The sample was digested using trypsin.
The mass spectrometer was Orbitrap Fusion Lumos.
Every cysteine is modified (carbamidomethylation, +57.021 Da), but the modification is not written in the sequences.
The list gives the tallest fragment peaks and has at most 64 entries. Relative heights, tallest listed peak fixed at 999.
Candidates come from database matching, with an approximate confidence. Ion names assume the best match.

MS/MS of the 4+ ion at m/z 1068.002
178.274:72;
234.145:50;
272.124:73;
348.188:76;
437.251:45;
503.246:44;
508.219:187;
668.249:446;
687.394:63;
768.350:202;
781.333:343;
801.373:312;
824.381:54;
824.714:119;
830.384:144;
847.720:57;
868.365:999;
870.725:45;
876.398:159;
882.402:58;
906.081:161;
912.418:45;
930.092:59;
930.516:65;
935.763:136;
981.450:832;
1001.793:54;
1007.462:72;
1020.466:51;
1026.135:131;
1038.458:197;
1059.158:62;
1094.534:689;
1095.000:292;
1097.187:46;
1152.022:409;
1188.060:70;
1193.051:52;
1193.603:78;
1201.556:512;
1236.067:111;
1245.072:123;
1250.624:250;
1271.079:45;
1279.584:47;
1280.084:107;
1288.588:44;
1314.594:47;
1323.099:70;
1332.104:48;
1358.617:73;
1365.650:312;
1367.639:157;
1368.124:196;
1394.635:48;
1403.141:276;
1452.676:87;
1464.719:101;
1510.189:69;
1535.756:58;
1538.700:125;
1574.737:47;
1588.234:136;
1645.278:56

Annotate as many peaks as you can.
234.145 = y2, 272.124 = int(VDG), 348.188 = y3, 437.251 = b4, 508.219 = y4, 668.249 = y5, 687.394 = b6, 768.350 = b21³⁺, 781.333 = y6, 801.373 = b22³⁺, 830.384 = b23³⁺, 868.365 = y7, 930.516 = b9, 935.763 = b27³⁺, 981.450 = y8, 1026.135 = b30³⁺, 1038.458 = b19²⁺, 1059.158 = b31³⁺, 1094.534 = y9, 1095.000 = b20²⁺, 1152.022 = b21²⁺, 1193.051 = b22-NH3²⁺, 1193.603 = y10, 1201.556 = b22²⁺, 1236.067 = b23-H2O²⁺, 1245.072 = b23²⁺, 1250.624 = y11, 1279.584 = b24-H2O²⁺, 1280.084 = b24-NH3²⁺, 1288.588 = b24²⁺, 1323.099 = b25-H2O²⁺, 1332.104 = b25²⁺, 1358.617 = b26-H2O²⁺, 1365.650 = y12, 1403.141 = b27²⁺, 1452.676 = b28²⁺, 1464.719 = y13, 1510.189 = b29²⁺, 1535.756 = y14, 1538.700 = b30²⁺, 1588.234 = b31²⁺

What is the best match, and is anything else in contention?
SVIHHLTAASSEM(ox)DEEHGQLNVSSSAAVDGVIISLCCNSK, 0.99

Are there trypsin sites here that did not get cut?
Missed cleavages: none.

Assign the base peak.
m/z 868.365 is due to y7, that is, the last 7 residues (SLCCNSK), charge 1+.

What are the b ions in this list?
b4, b6, b9, b19, b20, b21, b22, b23, b24, b25, b27, b28, b29, b30 and b31.

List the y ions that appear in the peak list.
y2, y3, y4, y5, y6, y7, y8, y9, y10, y11, y12, y13 and y14.